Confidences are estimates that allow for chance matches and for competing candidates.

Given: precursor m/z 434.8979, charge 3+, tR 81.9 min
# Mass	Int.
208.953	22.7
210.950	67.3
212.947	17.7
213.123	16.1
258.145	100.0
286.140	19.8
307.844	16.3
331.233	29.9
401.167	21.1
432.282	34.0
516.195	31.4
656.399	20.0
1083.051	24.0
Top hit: (+57.02)-DIDDLELTLAK
Estimated probability: 65%
Alternative assignments: none close
Precursor neutral mass: 1301.672 Da
Identified fragments: a2+ 258.145, y4+ 432.282, b4+ 516.195, y3+ 331.233, b3+ 401.167, y6-H2O+ 656.399, b2+ 286.140

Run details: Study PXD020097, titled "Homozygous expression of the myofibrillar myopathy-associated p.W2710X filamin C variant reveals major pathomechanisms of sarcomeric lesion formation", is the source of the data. This sample is of Mus musculus origin. Protein digestion was performed with trypsin. Instrument: Q Exactive.